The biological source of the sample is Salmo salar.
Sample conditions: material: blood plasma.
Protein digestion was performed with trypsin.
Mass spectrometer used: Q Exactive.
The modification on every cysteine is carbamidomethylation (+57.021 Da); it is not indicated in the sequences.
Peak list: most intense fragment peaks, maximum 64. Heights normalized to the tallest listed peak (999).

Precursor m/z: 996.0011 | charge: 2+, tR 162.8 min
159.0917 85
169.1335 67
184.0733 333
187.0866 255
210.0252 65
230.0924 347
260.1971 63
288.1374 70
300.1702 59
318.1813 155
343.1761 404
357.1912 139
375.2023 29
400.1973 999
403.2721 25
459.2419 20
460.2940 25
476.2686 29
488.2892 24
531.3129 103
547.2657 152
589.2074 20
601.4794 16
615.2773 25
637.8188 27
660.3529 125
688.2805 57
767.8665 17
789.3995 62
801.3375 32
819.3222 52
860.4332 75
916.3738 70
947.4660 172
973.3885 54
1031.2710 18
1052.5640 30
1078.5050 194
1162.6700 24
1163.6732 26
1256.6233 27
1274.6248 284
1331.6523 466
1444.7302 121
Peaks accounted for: 159.0917 -> imm W, 230.0924 -> b1, 260.1971 -> y2, 318.1813 -> internal LGF, 343.1761 -> b2, 375.2023 -> internal GFLG, 400.1973 -> b3, 531.3129 -> y5, 547.2657 -> b4, 615.2773 -> internal PVMSAE, 637.8188 -> y12²⁺, 660.3529 -> b5, 789.3995 -> y7, 860.4332 -> y8, 947.4660 -> y9, 1078.5050 -> y10, 1256.6233 -> y12-H2O, 1274.6248 -> y12, 1331.6523 -> b12, 1444.7302 -> y14
Top candidate: [+43.0058]-WLGFLGPVMSAEEGDVIK
Assignment confidence: 90%
PTMs: carbamylation on the N-terminus
Formula: C91H139N21O27S
Theoretical neutral mass: 1989.9870 Da
Error: +0.3 ppm
Matched intensity: 72%
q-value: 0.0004
Taxon: Salmo salar